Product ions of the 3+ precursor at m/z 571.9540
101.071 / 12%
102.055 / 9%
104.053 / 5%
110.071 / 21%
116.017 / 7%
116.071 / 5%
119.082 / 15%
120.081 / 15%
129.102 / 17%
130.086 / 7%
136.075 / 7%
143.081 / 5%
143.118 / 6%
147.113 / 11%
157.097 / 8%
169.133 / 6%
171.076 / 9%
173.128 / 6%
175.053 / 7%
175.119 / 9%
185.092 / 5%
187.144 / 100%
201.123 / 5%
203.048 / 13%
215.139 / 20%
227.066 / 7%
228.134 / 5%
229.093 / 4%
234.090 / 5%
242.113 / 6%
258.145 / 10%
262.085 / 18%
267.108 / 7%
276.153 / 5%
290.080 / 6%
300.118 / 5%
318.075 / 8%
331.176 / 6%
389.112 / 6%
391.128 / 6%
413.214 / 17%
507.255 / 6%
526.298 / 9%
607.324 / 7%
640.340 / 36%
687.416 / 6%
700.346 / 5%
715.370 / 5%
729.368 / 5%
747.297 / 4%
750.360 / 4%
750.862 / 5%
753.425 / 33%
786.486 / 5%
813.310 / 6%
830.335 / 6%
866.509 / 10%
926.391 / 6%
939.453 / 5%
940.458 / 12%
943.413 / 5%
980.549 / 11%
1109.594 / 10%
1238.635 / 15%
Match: TLTC[+57.0215]EENLLNLHEK, 99%
Mods: carbamidomethylation on C4 | Molecular formula: C72H120N20O26S | Monoisotopic mass: 1712.8403 Da | Error: -0.1 ppm | Share of listed intensity explained: 61% | Cleavages seen: 11 of 13 | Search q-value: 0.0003 | From protein: A-kinase anchor protein 6 (AKAP6, Q13023)
Explained peaks:
* 102.055 = imm. E
* 110.071 = imm. H
* 129.102 = y1-H2O
* 130.086 = y1-NH3
* 147.113 = y1
* 187.144 = a2
* 215.139 = b2
* 228.134 = NL internal
* 234.090 = TC[+57.0215]-CO internal
* 258.145 = y2-H2O
* 262.085 = TC[+57.0215] internal
* 267.108 = HE internal
* 276.153 = y2
* 290.080 = C[+57.0215]E internal
* 391.128 = TC[+57.0215]E internal
* 413.214 = y3
* 526.298 = y4
* 640.340 = y5
* 750.360 = y12++
* 750.862 = y12++ iso1
* 753.425 = y6
* 830.335 = b7-H2O
* 866.509 = y7
* 943.413 = b8-H2O
* 980.549 = y8
* 1109.594 = y9
* 1238.635 = y10

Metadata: Sample organism: Homo sapiens. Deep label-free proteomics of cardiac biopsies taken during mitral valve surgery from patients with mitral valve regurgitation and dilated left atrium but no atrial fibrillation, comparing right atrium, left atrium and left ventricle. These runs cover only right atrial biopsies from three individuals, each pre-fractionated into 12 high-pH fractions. The sample: material: right atrium biopsy; clinical group: mitral valve regurgitation; fraction: 3. Proteolysis: trypsin. Which instrument and fragmentation? Q Exactive and HCD.